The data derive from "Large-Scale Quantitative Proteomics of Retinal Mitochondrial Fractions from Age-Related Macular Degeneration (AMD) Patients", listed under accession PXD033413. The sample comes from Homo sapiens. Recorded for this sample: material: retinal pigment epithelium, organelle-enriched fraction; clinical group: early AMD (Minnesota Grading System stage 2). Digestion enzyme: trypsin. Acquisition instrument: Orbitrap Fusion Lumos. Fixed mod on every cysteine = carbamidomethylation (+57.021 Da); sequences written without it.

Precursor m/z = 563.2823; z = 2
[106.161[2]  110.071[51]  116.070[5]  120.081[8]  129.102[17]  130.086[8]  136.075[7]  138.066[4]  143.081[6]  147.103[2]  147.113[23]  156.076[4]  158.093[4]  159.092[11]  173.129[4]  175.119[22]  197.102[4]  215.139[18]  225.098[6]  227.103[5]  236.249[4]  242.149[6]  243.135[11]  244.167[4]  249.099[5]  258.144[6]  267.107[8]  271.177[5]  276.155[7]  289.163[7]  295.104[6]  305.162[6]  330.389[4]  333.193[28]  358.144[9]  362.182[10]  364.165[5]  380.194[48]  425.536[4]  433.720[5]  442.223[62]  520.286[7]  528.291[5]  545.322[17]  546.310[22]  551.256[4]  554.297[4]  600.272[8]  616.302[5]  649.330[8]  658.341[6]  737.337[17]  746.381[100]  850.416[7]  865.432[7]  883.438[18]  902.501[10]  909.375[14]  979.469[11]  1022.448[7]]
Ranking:
1. LEHPEMLEK 99%
Elemental formula: C49H80N12O16S; Precursor mass error: -3.1 ppm; Matched intensity: 63%; Protein match: Glutathione S-transferase kappa 1 (GSTK1, Q9Y2Q3); Position in protein: 108-116; Taxon: Homo sapiens; Precursor neutral mass: 1124.550 Da; Termini: one end was not made by the enzyme
Labelled peaks: {"imm. H": 110.07, "y1-H2O+": 129.10, "y1-NH3+": 130.09, "y1+": 147.11, "a2+": 215.14, "int. PE": 227.10, "b2+": 243.14, "y2-H2O+": 258.14, "y2+": 276.16, "int. PEM": 358.14, "b3-H2O+": 362.18, "int. EHP": 364.17, "b3+": 380.19, "y7++": 442.22, "y4+": 520.29, "int. PEMLE": 600.27, "y5+": 649.33, "b6+": 737.34, "y6+": 746.38, "b7+": 850.42, "y7-H2O+": 865.43, "y7+": 883.44, "b8+": 979.47}